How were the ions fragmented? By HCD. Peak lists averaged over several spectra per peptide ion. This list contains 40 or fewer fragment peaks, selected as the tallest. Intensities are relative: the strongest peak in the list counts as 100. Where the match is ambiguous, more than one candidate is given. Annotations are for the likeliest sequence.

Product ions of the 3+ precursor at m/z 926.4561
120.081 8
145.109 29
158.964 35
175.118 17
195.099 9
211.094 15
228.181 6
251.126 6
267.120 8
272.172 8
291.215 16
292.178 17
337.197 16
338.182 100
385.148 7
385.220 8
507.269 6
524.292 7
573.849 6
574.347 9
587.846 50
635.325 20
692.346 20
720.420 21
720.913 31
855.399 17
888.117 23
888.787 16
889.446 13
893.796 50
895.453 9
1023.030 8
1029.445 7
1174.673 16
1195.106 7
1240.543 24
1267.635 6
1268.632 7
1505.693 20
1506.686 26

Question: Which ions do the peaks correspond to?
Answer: 175.118 [y1 +R]; 338.182 [y2 +Y]; 855.399 [y7]; 1029.445 [y9 +SS]; 1240.543 [y11 +PN]; 292.178 [b1 +[+144.1021]-F]; 507.269 [b3 +TN]; 635.325 [b4 +Q]; 692.346 [b5 +G]; 1174.673 [b8 +PIK[+144.1021]]; 587.846 [b8++]; 1505.693 [y14-H3PO4]; 889.446 [y15-H3PO4++]; 1023.030 [y18-H3PO4++]; 720.420 [b11-H3PO4++]; 893.796 [precursor-H3PO4+++]; 120.081 [imm(F)]; 145.109 [whole tag]; 720.913 [b11-H3PO4++ isotope]; 1506.686 [y14-H3PO4 isotope]

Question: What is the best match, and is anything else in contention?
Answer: [+144.1021]-FTNQGPIK[+144.1021]PVS[+79.9663]PNSSPFGTDYR (99%)

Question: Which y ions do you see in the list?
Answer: y1, y2, y7, y9 and y11.